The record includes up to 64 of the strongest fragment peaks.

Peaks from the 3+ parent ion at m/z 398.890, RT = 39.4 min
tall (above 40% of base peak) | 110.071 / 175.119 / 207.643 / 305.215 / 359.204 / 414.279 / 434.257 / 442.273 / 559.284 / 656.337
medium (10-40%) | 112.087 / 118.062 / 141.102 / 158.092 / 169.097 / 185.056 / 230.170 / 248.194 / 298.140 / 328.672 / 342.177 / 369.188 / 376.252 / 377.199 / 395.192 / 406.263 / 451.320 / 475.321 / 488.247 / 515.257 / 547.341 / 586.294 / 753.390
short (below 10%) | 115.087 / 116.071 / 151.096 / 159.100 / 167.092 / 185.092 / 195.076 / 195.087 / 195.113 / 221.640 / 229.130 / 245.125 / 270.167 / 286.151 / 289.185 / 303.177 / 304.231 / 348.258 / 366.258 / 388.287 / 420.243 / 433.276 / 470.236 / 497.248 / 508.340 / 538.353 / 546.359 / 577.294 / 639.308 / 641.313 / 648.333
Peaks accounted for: 175.119 [y1], 359.204 [y3], 488.247 [y4], 559.284 [y5], 656.337 [y6], 328.672 [y6^2], 753.390 [y7], 377.199 [y7^2], 442.273 [b1], 221.640 [b1^2], 270.167 [b2^2], 158.092 [y1-NH3], 245.125 [y2-NH3], 342.177 [y3-NH3], 470.236 [y4-H2O], 639.308 [y6-NH3], 414.279 [a1], 141.102 [int PA-CO], 169.097 [int PA], 185.092 [int PS], 195.113 [int PP], 298.140 [int PAE], 395.192 [int PPAE], 110.071 [immonium H], 112.087 [immonium R-NH3], 305.215 [tag ion]
Match: (tmtpro)-HPPAEPSR
Confidence: firm
Elemental formula: C46[13C]7H84N14[15N]2O15 | Monoisotopic mass: 1193.6478 Da | Explained intensity: 63% | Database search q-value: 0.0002 | Taxon: Homo sapiens

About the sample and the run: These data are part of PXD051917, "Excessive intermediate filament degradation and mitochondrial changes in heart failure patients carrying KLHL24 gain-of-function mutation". The sample was taken from Homo sapiens. The proteins had been digested by trypsin. Instrument: Orbitrap Exploris 480 (fragmentation by HCD).